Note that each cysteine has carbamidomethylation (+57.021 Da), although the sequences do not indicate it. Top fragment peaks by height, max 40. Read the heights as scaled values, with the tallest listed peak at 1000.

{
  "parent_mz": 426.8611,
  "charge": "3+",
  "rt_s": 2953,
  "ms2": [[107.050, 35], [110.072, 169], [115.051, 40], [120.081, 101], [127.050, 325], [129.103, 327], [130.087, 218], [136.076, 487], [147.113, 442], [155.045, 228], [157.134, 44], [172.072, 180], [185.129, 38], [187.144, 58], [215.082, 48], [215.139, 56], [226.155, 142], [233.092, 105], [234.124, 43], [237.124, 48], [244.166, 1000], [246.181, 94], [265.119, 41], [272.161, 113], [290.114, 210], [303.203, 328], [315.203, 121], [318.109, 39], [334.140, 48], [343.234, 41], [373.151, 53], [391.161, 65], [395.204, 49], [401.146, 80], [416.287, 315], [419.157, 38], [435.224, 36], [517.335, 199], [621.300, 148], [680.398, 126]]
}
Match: NFGMAHPEGYR
Estimated probability: 60%
Alternative assignments: something unlisted 40%
Neutral mass: 1277.561 Da
Annotation: 110.072 -> H immonium | 120.081 -> F immonium | 136.076 -> Y immonium | 234.124 -> a2 | 395.204 -> y3 | 621.300 -> y5
Probably co-isolated: GNYTLGVK/2 at m/z 426.23, with 147.113 -> y1 | 172.072 -> b2 | 246.181 -> y2 | 303.203 -> y3 | 416.287 -> y4 | 517.335 -> y5 | 680.398 -> y6

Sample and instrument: The sample derives from Staphylococcus aureus. Sample details: strain: SA191REV (sequence type 239); material: cells; medium: LB. The digesting enzyme was trypsin. The instrument in this experiment was Q Exactive HF.